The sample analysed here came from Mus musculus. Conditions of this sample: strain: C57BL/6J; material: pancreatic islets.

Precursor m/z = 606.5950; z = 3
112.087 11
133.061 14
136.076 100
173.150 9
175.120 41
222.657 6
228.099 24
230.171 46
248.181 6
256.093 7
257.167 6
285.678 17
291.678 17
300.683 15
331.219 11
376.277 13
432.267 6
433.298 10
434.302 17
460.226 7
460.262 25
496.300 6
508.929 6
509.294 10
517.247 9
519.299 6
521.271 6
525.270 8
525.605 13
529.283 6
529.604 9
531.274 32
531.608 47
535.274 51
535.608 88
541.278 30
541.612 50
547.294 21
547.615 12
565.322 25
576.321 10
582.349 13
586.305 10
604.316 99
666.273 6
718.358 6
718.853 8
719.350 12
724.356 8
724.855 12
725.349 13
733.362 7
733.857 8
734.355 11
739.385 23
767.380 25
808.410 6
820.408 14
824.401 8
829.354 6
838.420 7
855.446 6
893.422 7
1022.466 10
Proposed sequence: [+229.1629]-TESGYGS[+79.9663]ESS[+79.9663]LRR
ID confidence: 60%
Alternatives: [+229.1629]-TESGYGSES[+79.9663]S[+79.9663]LRR, 20%; [+229.1629]-TESGYGS[+79.9663]ES[+79.9663]SLRR, 20%
The fragments leave the site open.
Source protein: Ceramide transfer protein (Cert1, Q9EQG9)
Position in protein: 117-129
Neutral mass: 1816.763 Da
Marked peaks, assuming the first: 175.120 = y1, 222.657 = y3^2, 331.219 = b1, 460.262 = b2, 547.294 = b3, 604.316 = b4, 767.380 = b5, 824.401 = b6, 257.167 = y4-H3PO4^2, 300.683 = y5-H3PO4^2, 529.283 = b3-H2O, 586.305 = b4-H2O, 893.422 = b7-H3PO4, 1022.466 = b8-H3PO4, 432.267 = a2, 519.299 = a3, 576.321 = a4, 739.385 = a5, 112.087 = immonium R-NH3, 136.076 = immonium Y, 230.171 = cleaved tag